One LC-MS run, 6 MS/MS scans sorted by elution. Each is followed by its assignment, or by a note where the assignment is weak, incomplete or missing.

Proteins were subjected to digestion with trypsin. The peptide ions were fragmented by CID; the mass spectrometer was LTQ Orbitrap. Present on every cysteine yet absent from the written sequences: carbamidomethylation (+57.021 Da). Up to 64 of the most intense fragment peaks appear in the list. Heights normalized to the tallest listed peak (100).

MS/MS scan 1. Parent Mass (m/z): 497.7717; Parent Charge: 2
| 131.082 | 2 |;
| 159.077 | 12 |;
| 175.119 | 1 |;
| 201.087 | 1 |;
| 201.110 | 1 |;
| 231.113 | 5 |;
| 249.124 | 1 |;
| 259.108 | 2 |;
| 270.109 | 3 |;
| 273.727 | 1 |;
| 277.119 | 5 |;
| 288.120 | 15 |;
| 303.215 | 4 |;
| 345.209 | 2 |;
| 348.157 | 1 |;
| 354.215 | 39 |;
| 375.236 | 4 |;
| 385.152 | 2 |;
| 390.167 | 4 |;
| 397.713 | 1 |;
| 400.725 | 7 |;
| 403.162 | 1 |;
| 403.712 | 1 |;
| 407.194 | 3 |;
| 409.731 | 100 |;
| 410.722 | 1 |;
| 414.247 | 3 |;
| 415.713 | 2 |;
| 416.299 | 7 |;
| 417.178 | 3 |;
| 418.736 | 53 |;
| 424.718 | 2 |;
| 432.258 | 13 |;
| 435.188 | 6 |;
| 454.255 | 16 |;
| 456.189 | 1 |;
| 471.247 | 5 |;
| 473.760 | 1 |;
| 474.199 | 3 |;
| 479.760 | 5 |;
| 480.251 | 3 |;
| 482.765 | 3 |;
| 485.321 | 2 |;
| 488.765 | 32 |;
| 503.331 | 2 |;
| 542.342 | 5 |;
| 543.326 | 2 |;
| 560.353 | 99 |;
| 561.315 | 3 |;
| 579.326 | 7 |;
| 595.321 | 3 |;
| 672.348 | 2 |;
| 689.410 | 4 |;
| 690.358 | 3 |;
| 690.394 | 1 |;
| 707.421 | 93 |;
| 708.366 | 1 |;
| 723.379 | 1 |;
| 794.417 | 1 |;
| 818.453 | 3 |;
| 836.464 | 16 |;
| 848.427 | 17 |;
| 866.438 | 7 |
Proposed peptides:
1) SAEFGSLRK (0.99)
Annotated peaks:
| 131.082 | 2 | "a2";
| 159.077 | 12 | "b2";
| 175.119 | 1 | "?";
| 201.087 | 1 | "int AE";
| 201.110 | 1 | "?";
| 231.113 | 5 | "?";
| 249.124 | 1 | "int EF-CO";
| 259.108 | 2 | "int EF-H2O";
| 270.109 | 3 | "b3-H2O";
| 273.727 | 1 | "?";
| 277.119 | 5 | "int EF";
| 288.120 | 15 | "b3";
| 303.215 | 4 | "y2";
| 345.209 | 2 | "y6-H2O(2+)";
| 348.157 | 1 | "int AEF";
| 354.215 | 39 | "y6(2+)";
| 375.236 | 4 | "?";
| 385.152 | 2 | "?";
| 390.167 | 4 | "?";
| 397.713 | 1 | "?";
| 400.725 | 7 | "?";
| 403.162 | 1 | "?";
| 403.712 | 1 | "?";
| 407.194 | 3 | "a4";
| 409.731 | 100 | "y7-H2O(2+)";
| 410.722 | 1 | "?";
| 414.247 | 3 | "int GSLR";
| 415.713 | 2 | "b8-H2O(2+)";
| 416.299 | 7 | "y3";
| 417.178 | 3 | "b4-H2O";
| 418.736 | 53 | "y7(2+)";
| 424.718 | 2 | "b8(2+)";
| 432.258 | 13 | "?";
| 435.188 | 6 | "b4";
| 454.255 | 16 | "y8(2+)";
| 456.189 | 1 | "?";
| 471.247 | 5 | "?";
| 473.760 | 1 | "?";
| 474.199 | 3 | "b5-H2O";
| 479.760 | 5 | "?";
| 480.251 | 3 | "?";
| 482.765 | 3 | "?";
| 485.321 | 2 | "y4-H2O";
| 488.765 | 32 | "parent-H2O(2+)";
| 503.331 | 2 | "y4";
| 542.342 | 5 | "y5-H2O";
| 543.326 | 2 | "y5-NH3";
| 560.353 | 99 | "y5";
| 561.315 | 3 | "?";
| 579.326 | 7 | "?";
| 595.321 | 3 | "?";
| 672.348 | 2 | "?";
| 689.410 | 4 | "y6-H2O";
| 690.358 | 3 | "?";
| 690.394 | 1 | "y6-NH3";
| 707.421 | 93 | "y6";
| 708.366 | 1 | "?";
| 723.379 | 1 | "?";
| 794.417 | 1 | "?";
| 818.453 | 3 | "y7-H2O";
| 836.464 | 16 | "y7";
| 848.427 | 17 | "b8";
| 866.438 | 7 | "?"

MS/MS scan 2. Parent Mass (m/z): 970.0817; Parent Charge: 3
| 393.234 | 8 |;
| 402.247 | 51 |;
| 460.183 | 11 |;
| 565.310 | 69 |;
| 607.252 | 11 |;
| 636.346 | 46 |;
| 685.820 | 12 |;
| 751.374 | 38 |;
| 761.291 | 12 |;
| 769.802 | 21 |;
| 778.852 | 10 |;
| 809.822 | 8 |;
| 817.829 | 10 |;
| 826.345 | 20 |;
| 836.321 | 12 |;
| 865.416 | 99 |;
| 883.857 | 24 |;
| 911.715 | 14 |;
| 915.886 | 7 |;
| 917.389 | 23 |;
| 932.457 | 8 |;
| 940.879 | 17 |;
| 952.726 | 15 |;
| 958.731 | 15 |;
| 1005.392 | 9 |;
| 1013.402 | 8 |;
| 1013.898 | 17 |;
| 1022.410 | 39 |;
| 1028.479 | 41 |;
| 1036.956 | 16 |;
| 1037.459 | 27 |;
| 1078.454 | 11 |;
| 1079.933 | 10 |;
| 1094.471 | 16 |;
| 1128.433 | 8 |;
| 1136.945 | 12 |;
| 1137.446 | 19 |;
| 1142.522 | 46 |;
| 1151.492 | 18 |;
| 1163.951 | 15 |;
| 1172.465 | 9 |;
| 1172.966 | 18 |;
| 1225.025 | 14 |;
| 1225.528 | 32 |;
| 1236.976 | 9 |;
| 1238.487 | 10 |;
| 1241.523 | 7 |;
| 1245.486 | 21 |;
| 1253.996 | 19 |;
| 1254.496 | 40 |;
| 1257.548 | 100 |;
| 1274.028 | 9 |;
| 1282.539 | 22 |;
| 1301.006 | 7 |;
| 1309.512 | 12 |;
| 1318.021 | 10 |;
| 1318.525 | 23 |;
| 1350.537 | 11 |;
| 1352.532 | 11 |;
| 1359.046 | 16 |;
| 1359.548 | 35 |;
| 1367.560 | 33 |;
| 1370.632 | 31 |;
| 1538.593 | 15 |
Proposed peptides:
1) SAWDFNDNKCNGEIDNYNDAYQVR (0.99)
Annotated peaks:
| 393.234 | 8 | "?";
| 402.247 | 51 | "y3";
| 460.183 | 11 | "b4";
| 565.310 | 69 | "y4";
| 607.252 | 11 | "b5";
| 636.346 | 46 | "y5";
| 685.820 | 12 | "y11(2+)";
| 751.374 | 38 | "y6";
| 761.291 | 12 | "b13-NH3(2+)";
| 769.802 | 21 | "b13(2+)";
| 778.852 | 10 | "y13(2+)";
| 809.822 | 8 | "?";
| 817.829 | 10 | "b14-NH3(2+)";
| 826.345 | 20 | "b14(2+)";
| 836.321 | 12 | "b7";
| 865.416 | 99 | "y7";
| 883.857 | 24 | "b15(2+)";
| 911.715 | 14 | "?";
| 915.886 | 7 | "y15(2+)";
| 917.389 | 23 | "y22(3+)";
| 932.457 | 8 | "?";
| 940.879 | 17 | "b16(2+)";
| 952.726 | 15 | "?";
| 958.731 | 15 | "?";
| 1005.392 | 9 | "?";
| 1013.402 | 8 | "b17-H2O(2+)";
| 1013.898 | 17 | "b17-NH3(2+)";
| 1022.410 | 39 | "b17(2+)";
| 1028.479 | 41 | "y8";
| 1036.956 | 16 | "y17(2+)";
| 1037.459 | 27 | "y17(2+) M+1";
| 1078.454 | 11 | "b9";
| 1079.933 | 10 | "?";
| 1094.471 | 16 | "y18(2+)";
| 1128.433 | 8 | "b19-NH3(2+)";
| 1136.945 | 12 | "b19(2+)";
| 1137.446 | 19 | "b19(2+) M+1";
| 1142.522 | 46 | "y9";
| 1151.492 | 18 | "y19(2+)";
| 1163.951 | 15 | "b20-NH3(2+)";
| 1172.465 | 9 | "b20(2+)";
| 1172.966 | 18 | "b20(2+) M+1";
| 1225.025 | 14 | "y20(2+)";
| 1225.528 | 32 | "y20(2+) M+1";
| 1236.976 | 9 | "?";
| 1238.487 | 10 | "b10";
| 1241.523 | 7 | "?";
| 1245.486 | 21 | "b21-NH3(2+)";
| 1253.996 | 19 | "b21(2+)";
| 1254.496 | 40 | "b21(2+) M+1";
| 1257.548 | 100 | "y10";
| 1274.028 | 9 | "y21-NH3(2+)";
| 1282.539 | 22 | "y21(2+)";
| 1301.006 | 7 | "?";
| 1309.512 | 12 | "b22-NH3(2+)";
| 1318.021 | 10 | "b22(2+)";
| 1318.525 | 23 | "b22(2+) M+1";
| 1350.537 | 11 | "?";
| 1352.532 | 11 | "b11";
| 1359.046 | 16 | "b23-NH3(2+)";
| 1359.548 | 35 | "b23-NH3(2+) M+1";
| 1367.560 | 33 | "b23(2+)";
| 1370.632 | 31 | "y11";
| 1538.593 | 15 | "b13"

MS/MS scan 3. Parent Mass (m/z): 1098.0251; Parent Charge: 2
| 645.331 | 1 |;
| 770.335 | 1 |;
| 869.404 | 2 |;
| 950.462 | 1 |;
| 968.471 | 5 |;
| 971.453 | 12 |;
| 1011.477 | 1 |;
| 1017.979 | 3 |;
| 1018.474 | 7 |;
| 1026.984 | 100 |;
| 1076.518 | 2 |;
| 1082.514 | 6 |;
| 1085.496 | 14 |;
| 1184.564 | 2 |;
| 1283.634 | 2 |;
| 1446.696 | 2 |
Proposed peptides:
1) (carb)-VPSGTTYYVVNPDNNENLR (0.40)
Annotated peaks:
| 645.331 | 1 | "y5";
| 770.335 | 1 | "?";
| 869.404 | 2 | "?";
| 950.462 | 1 | "?";
| 968.471 | 5 | "?";
| 971.453 | 12 | "y8";
| 1011.477 | 1 | "b9";
| 1017.979 | 3 | "y18-H2O(2+)";
| 1018.474 | 7 | "y18-NH3(2+)";
| 1026.984 | 100 | "y18(2+)";
| 1076.518 | 2 | "?";
| 1082.514 | 6 | "?";
| 1085.496 | 14 | "y9";
| 1184.564 | 2 | "y10";
| 1283.634 | 2 | "y11";
| 1446.696 | 2 | "y12"

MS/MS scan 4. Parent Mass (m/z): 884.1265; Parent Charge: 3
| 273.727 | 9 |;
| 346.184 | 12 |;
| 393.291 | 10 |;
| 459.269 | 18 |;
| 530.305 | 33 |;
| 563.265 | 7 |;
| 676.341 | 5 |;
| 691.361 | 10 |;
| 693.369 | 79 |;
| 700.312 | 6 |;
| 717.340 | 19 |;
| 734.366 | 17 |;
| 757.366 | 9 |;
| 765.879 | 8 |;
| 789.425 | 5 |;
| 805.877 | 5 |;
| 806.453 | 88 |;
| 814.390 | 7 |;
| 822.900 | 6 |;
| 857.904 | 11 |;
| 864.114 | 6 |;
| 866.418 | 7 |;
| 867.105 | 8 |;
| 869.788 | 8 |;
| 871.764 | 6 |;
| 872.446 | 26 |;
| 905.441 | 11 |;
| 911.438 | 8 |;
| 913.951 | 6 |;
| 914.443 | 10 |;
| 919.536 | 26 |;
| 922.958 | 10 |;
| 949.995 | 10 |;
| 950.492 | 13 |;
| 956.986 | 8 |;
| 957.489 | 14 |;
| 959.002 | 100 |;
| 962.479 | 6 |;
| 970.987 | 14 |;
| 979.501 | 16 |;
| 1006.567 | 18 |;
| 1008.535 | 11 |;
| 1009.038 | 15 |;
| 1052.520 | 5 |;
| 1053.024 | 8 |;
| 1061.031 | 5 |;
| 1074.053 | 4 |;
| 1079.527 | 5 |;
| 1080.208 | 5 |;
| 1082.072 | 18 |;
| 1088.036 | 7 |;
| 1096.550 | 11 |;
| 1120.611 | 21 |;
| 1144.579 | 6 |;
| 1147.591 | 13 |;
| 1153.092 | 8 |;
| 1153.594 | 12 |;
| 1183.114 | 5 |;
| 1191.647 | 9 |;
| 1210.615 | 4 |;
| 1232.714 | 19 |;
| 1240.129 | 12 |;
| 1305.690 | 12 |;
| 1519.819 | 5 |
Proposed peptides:
1) (carb)-KNAMFVPHYTLNANSIIYALNGR (0.90)
Annotated peaks:
| 273.727 | 9 | "?";
| 346.184 | 12 | "y3";
| 393.291 | 10 | "?";
| 459.269 | 18 | "y4";
| 530.305 | 33 | "y5";
| 563.265 | 7 | "?";
| 676.341 | 5 | "y6-NH3";
| 691.361 | 10 | "?";
| 693.369 | 79 | "y6";
| 700.312 | 6 | "?";
| 717.340 | 19 | "b6-NH3";
| 734.366 | 17 | "b6";
| 757.366 | 9 | "b13-NH3(2+)";
| 765.879 | 8 | "b13(2+)";
| 789.425 | 5 | "y7-NH3";
| 805.877 | 5 | "?";
| 806.453 | 88 | "y7";
| 814.390 | 7 | "b7-NH3";
| 822.900 | 6 | "b14(2+)";
| 857.904 | 11 | "b15-NH3(2+)";
| 864.114 | 6 | "?";
| 866.418 | 7 | "b15(2+)";
| 867.105 | 8 | "?";
| 869.788 | 8 | "?";
| 871.764 | 6 | "?";
| 872.446 | 26 | "?";
| 905.441 | 11 | "?";
| 911.438 | 8 | "?";
| 913.951 | 6 | "b16-H2O(2+)";
| 914.443 | 10 | "b16-NH3(2+)";
| 919.536 | 26 | "y8";
| 922.958 | 10 | "b16(2+)";
| 949.995 | 10 | "y17-H2O(2+)";
| 950.492 | 13 | "y17-NH3(2+)";
| 956.986 | 8 | "?";
| 957.489 | 14 | "?";
| 959.002 | 100 | "y17(2+)";
| 962.479 | 6 | "?";
| 970.987 | 14 | "b17-NH3(2+)";
| 979.501 | 16 | "b17(2+)";
| 1006.567 | 18 | "y9";
| 1008.535 | 11 | "y18(2+)";
| 1009.038 | 15 | "y18(2+) M+1";
| 1052.520 | 5 | "b18-NH3(2+)";
| 1053.024 | 8 | "b18-NH3(2+) M+1";
| 1061.031 | 5 | "b18(2+)";
| 1074.053 | 4 | "?";
| 1079.527 | 5 | "?";
| 1080.208 | 5 | "?";
| 1082.072 | 18 | "y19(2+)";
| 1088.036 | 7 | "b19-NH3(2+)";
| 1096.550 | 11 | "b19(2+)";
| 1120.611 | 21 | "y10";
| 1144.579 | 6 | "b20-NH3(2+)";
| 1147.591 | 13 | "y20(2+)";
| 1153.092 | 8 | "b20(2+)";
| 1153.594 | 12 | "b20(2+) M+1";
| 1183.114 | 5 | "y21(2+)";
| 1191.647 | 9 | "y11";
| 1210.615 | 4 | "?";
| 1232.714 | 19 | "?";
| 1240.129 | 12 | "y22(2+)";
| 1305.690 | 12 | "y12";
| 1519.819 | 5 | "y14"

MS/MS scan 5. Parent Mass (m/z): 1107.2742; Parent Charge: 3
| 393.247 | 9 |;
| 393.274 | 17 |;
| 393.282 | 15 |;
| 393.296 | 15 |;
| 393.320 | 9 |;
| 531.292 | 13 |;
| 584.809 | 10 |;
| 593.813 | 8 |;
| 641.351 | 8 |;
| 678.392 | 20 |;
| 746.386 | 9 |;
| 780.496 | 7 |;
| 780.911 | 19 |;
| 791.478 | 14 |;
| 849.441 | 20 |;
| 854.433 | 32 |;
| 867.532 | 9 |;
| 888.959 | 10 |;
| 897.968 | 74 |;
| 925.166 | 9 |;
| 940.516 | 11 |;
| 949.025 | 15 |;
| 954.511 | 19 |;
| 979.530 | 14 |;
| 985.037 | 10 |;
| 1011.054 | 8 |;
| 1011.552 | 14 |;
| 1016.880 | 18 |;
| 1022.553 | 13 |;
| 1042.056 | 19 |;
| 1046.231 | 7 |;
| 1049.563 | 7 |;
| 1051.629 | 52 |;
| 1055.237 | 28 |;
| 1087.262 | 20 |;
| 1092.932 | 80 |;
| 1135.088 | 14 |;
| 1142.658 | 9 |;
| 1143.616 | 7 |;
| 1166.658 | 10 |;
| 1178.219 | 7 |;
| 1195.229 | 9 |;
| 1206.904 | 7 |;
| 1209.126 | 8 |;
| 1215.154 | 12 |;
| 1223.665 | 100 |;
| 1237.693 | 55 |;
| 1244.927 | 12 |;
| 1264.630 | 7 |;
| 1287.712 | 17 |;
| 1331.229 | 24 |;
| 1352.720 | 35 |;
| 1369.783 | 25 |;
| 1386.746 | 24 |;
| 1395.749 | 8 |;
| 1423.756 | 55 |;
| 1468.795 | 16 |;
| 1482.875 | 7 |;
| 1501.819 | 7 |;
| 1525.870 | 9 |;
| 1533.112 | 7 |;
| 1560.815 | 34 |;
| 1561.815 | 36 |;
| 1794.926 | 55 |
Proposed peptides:
1) (carb)-IVQFQSKPNTILLPHHADADFLLFVLSGR (0.50)
Annotated peaks:
| 393.247 | 9 | "?";
| 393.274 | 17 | "?";
| 393.282 | 15 | "?";
| 393.296 | 15 | "?";
| 393.320 | 9 | "?";
| 531.292 | 13 | "b4";
| 584.809 | 10 | "b10-H2O(2+)";
| 593.813 | 8 | "b10(2+)";
| 641.351 | 8 | "?";
| 678.392 | 20 | "y6";
| 746.386 | 9 | "b6";
| 780.496 | 7 | "?";
| 780.911 | 19 | "y14(2+)";
| 791.478 | 14 | "y7";
| 849.441 | 20 | "y15(2+)";
| 854.433 | 32 | "?";
| 867.532 | 9 | "?";
| 888.959 | 10 | "y16-H2O(2+)";
| 897.968 | 74 | "y16(2+)";
| 925.166 | 9 | "?";
| 940.516 | 11 | "b16-NH3(2+)";
| 949.025 | 15 | "b16(2+)";
| 954.511 | 19 | "y17(2+)";
| 979.530 | 14 | "y26(3+)";
| 985.037 | 10 | "?";
| 1011.054 | 8 | "y18(2+)";
| 1011.552 | 14 | "y18(2+) M+1";
| 1016.880 | 18 | "?";
| 1022.553 | 13 | "?";
| 1042.056 | 19 | "b18(2+)";
| 1046.231 | 7 | "?";
| 1049.563 | 7 | "?";
| 1051.629 | 52 | "y9";
| 1055.237 | 28 | "y28(3+)";
| 1087.262 | 20 | "?";
| 1092.932 | 80 | "?";
| 1135.088 | 14 | "b20(2+)";
| 1142.658 | 9 | "?";
| 1143.616 | 7 | "?";
| 1166.658 | 10 | "y10";
| 1178.219 | 7 | "?";
| 1195.229 | 9 | "?";
| 1206.904 | 7 | "?";
| 1209.126 | 8 | "?";
| 1215.154 | 12 | "y22-NH3(2+)";
| 1223.665 | 100 | "y22(2+)";
| 1237.693 | 55 | "y11";
| 1244.927 | 12 | "?";
| 1264.630 | 7 | "?";
| 1287.712 | 17 | "y23(2+)";
| 1331.229 | 24 | "y24(2+)";
| 1352.720 | 35 | "y12";
| 1369.783 | 25 | "?";
| 1386.746 | 24 | "?";
| 1395.749 | 8 | "?";
| 1423.756 | 55 | "y13";
| 1468.795 | 16 | "y26(2+)";
| 1482.875 | 7 | "?";
| 1501.819 | 7 | "?";
| 1525.870 | 9 | "b13";
| 1533.112 | 7 | "?";
| 1560.815 | 34 | "y14";
| 1561.815 | 36 | "y14 M+1";
| 1794.926 | 55 | "y16"

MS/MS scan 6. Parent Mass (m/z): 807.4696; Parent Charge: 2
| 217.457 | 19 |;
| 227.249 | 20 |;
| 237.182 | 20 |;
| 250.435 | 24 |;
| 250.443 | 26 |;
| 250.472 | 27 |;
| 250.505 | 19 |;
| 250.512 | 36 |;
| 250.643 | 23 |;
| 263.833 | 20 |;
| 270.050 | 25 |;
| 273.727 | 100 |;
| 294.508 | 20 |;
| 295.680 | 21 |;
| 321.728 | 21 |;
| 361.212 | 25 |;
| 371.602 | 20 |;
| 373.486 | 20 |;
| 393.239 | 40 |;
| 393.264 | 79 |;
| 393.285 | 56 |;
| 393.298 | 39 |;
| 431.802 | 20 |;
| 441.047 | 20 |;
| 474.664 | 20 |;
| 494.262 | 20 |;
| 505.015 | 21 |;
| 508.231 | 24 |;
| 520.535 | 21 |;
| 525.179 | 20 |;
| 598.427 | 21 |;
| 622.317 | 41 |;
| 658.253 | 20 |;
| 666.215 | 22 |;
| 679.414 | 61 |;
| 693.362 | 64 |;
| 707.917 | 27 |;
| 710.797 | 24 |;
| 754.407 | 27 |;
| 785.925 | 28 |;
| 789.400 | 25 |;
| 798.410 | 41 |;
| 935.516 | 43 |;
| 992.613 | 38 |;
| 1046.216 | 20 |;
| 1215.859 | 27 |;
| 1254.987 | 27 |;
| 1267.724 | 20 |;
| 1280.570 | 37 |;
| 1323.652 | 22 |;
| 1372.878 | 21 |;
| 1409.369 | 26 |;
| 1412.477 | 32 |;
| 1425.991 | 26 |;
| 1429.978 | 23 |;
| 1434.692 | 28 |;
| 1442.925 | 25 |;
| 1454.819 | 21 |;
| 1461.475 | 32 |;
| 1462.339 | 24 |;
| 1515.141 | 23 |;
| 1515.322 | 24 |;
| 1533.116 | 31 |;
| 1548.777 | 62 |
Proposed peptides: no confident match